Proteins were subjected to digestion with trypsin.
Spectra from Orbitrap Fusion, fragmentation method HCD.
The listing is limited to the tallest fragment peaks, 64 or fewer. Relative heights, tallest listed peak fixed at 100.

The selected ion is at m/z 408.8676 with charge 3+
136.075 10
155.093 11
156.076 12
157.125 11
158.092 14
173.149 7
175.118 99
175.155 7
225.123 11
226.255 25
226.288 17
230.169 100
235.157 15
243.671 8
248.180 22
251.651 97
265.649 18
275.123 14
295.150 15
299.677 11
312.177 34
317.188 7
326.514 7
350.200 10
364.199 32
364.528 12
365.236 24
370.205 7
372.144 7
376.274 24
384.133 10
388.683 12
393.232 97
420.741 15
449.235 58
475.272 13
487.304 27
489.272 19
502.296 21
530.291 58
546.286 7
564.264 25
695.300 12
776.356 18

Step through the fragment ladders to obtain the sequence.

Charge 3+ and m/z 408.8676 put the neutral mass of the precursor at 1223.581 Da.

With water plus a proton (19.018) as the starting point, the y ladder from the C-terminus reads:
y1 175.118: +156.100 = R
y2 312.177: +137.059 = H
y3 449.235: +137.058 = H
y4 564.264: +115.029 = D
y5 695.300: +131.036 = M
The gap from the last y ion to the whole peptide (MH+) is 529.29, which corresponds to maybe H + Y, or N + W, after taking off the terminal +229.16; order not shown

From a start of one proton (1.007), the b ions read from the N-terminal end:
b1 393.232: +392.225 = Y with the terminal +229.16
b2 530.291: +137.059 = H
b4 776.356: +246.065 = maybe D + M; order not shown
Step from the last b ion to MH+ less water: 430.22 = a stretch that the mass alone does not identify

It matches [+229.1629]-YHMDHHR, which is 1223.582 Da by calculation.

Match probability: 0.99
Peak labels: y1 175.118; y2 312.177; y3 449.235; y3^2+ 225.123; y4 564.264; y5 695.300; b1 393.232; b2 530.291; b2^2+ 265.649; b4 776.356; b4^2+ 388.683; y1-NH3 158.092; y2-NH3 295.150; a1 365.236; a2 502.296; internal HH 275.123; internal HMD 384.133; immonium Y 136.075; intact tag 230.169